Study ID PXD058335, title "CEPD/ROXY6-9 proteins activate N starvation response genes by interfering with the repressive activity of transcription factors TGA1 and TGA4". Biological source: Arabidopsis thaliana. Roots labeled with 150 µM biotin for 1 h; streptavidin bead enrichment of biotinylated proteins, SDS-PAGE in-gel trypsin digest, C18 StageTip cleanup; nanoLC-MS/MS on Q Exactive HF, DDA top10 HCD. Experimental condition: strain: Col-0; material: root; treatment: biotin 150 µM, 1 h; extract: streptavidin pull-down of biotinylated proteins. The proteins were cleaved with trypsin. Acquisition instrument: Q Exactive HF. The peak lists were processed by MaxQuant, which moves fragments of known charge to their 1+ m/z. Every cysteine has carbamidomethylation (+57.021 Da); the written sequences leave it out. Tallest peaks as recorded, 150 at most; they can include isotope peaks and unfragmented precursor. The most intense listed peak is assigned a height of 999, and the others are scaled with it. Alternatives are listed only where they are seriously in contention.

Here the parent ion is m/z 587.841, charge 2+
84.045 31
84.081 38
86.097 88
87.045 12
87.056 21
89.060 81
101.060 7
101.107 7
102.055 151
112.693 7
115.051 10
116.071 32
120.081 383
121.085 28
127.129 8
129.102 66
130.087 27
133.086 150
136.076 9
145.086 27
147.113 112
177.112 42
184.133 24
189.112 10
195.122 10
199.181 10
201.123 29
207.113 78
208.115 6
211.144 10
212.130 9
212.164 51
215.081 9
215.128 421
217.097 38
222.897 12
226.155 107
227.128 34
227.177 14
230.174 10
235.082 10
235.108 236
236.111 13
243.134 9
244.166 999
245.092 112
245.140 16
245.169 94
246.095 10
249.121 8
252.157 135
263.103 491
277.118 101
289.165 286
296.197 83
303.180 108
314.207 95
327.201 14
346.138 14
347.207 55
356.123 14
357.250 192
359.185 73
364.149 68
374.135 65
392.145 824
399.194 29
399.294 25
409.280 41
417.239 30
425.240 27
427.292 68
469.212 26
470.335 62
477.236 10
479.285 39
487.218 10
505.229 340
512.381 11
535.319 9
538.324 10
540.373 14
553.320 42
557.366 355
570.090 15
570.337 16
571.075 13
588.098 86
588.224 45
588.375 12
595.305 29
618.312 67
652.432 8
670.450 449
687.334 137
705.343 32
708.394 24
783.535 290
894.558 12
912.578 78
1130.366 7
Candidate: [+27.9949]-SFELLSLLPK
Conf.: medium, 75%
Other possibilities: S[+27.9949]FELLSLLPK [very low, 15%]
Precursor neutral mass: 1173.667 Da
Interpreted peaks for the first candidate: E-H2O immonium (84.045) | K-NH3 immonium (84.081) | L/I immonium (86.097) | K immonium (101.107) | E immonium (102.055) | F immonium (120.081) | F immonium isotope (121.085) | y1-H2O+ (129.102) | y1-NH3+ (130.087) | y1+ (147.113) | int(LL-CO) (199.181) | int(LS) (201.123) | int(LP) (211.144) | y2-H2O+ (226.155) | int(LL) (227.177) | a2+ (235.108) | a2+ isotope (236.111) | int(EL) (243.134) | y2+ (244.166) | b2-H2O+ (245.092) | y2+ isotope (245.169) | b2-H2O+ isotope (246.095) | b2+ (263.103) | int(FE) (277.118) | int(LLS-H2O) (296.197) | int(LLS) (314.207) | y3+ (357.250) | a3+ (364.149) | b3-H2O+ (374.135) | b3+ (392.145) | int(LLSL) (427.292) | y4+ (470.335) | a4+ (477.236) | b4-H2O+ (487.218) | b4+ (505.229) | y5+ (557.366) | b5+ (618.312) | y6+ (670.450) | b6-H2O+ (687.334) | b6+ (705.343) | y7+ (783.535) | y8-H2O+ (894.558) | y8+ (912.578)